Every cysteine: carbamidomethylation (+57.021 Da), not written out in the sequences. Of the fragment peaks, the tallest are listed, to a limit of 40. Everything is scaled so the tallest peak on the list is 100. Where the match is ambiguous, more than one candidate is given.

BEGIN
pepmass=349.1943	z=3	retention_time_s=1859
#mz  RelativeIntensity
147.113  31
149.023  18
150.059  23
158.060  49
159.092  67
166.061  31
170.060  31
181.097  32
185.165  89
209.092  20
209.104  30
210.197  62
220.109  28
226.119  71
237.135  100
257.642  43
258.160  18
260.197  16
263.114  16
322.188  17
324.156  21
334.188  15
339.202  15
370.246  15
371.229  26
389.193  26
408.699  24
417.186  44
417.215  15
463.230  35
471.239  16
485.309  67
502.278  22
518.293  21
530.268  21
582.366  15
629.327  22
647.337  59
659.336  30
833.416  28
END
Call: LVWEENKK
Probability: 0.98
Mods: none | Theoretical neutral mass: 1044.5604 Da | Precursor mass error: +0.6 ppm | Share of listed intensity explained: 27% | Bonds covered: 4 of 7 | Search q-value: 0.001 | Precursor neutral mass: 1044.561 Da | Stretches of unproven order: L1-V2, E5-K7
Fragment ions: {"147.11": "y(1)", "518.29": "y(4)", "647.34": "y(5)", "833.42": "y(6)", "417.22": "y(6) 2+", "629.33": "y(5)-H2O", "408.70": "y(6)-NH3 2+", "185.17": "a(2)", "159.09": "W immonium"}

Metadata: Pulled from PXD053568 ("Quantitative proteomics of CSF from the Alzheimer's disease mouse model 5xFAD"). The material is from Mus musculus. The peptides result from digestion with trypsin. Acquisition details: instrument Q Exactive HF, fragmentation HCD.